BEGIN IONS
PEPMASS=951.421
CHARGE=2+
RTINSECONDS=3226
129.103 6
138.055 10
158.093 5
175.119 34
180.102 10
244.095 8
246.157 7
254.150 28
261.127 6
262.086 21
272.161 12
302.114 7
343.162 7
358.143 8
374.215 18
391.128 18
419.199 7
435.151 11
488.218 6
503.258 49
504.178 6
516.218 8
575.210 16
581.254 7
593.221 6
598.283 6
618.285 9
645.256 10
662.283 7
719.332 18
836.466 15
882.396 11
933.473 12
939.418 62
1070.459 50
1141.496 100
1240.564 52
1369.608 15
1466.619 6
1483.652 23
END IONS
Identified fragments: 158.09 = y1-NH3; 175.12 = y1; 244.10 = NE internal; 246.16 = y2; 254.15 = b3-H2O; 261.13 = LM[Oxidation] internal; 262.09 = M[Oxidation]N internal; 272.16 = b3; 343.16 = NEV internal; 374.22 = y3; 391.13 = M[Oxidation]NE internal; 419.20 = b4; 503.26 = y4; 516.22 = b5-NH3; 598.28 = b6-CH4SO; 618.29 = y5; 645.26 = b6-NH3; 662.28 = b6; 719.33 = y6; 882.40 = y7; 939.42 = y8; 1070.46 = y9; 1141.50 = y10; 1240.56 = y11; 1369.61 = y12; 1466.62 = y13-NH3; 1483.65 = y13
Best candidate: ASLM[Oxidation]NEVAMGYTDEQAR
Chance of being right: 99%
Also possible: -
Elemental formula: C77H124N22O30S2; Theoretical neutral mass: 1900.8295 Da; Bond coverage: 14 of 16; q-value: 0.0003; Protein match: Glutamate synthase (NADPH), homotetrameric (gltA, Q73QN6); Residues: 55-71

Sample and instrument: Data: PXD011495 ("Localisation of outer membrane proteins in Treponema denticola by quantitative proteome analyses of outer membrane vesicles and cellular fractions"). The specimen is from Treponema denticola ATCC 35405. Conditions of this sample: strain: ATCC 35405. enzyme=trypsin. For these measurements the instrument was Q Exactive and fragmentation was done by HCD.